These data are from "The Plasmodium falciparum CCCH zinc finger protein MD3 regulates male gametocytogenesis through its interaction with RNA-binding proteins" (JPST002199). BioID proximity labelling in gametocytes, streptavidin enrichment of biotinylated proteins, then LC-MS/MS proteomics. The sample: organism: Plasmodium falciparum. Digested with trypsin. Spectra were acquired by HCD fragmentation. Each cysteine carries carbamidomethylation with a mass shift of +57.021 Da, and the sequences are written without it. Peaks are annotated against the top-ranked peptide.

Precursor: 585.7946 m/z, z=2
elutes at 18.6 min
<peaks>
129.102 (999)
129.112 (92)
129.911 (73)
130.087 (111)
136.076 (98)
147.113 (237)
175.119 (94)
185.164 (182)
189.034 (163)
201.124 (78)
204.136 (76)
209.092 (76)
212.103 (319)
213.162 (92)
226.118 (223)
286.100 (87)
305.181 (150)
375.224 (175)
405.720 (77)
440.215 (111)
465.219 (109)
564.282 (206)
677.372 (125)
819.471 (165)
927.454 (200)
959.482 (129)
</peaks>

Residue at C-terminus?
Lysine, symbol K.

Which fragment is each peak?
129.10 y1-H2O | 147.11 y1 | 226.12 b2-H2O | 564.28 y5 | 927.45 y8 | 305.18 y3 | 677.37 y6 | 130.09 y1-NH3 | 465.22 y4 | 136.08 imm(Y) | 204.14 y2

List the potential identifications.
1) DKSYIVCTGK [0.99]

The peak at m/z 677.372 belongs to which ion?
The peak at m/z 677.372 belongs to y6, i.e. the last 6 residues (IVCTGK), charge 1+.